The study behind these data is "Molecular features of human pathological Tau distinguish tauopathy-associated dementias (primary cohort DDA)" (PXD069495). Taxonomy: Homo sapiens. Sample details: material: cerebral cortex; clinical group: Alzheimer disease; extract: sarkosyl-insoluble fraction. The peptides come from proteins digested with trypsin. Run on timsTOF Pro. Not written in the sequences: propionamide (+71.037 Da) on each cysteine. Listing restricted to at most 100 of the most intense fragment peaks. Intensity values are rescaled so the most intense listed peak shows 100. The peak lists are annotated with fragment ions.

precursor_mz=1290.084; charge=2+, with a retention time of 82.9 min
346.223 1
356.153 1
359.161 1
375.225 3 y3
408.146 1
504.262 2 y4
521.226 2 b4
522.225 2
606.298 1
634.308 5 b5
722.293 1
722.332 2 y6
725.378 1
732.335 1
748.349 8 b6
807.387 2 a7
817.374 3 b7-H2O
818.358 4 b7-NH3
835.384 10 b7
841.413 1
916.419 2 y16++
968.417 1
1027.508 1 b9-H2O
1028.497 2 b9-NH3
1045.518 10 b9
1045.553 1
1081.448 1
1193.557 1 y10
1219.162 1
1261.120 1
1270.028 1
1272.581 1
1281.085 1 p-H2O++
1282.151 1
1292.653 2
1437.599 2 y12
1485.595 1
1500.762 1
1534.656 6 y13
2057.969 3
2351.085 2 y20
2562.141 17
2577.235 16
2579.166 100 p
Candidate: LDEYLNSPLPDEIDENSMEDIK
Certainty: high, 99%
PTMs: none; Molecular formula: C110H171N25O44S; Matched intensity: 73%; Protein: Chloride intracellular channel protein 4 (CLIC4, Q9Y696); Protein positions: 151-172; Organism: Homo sapiens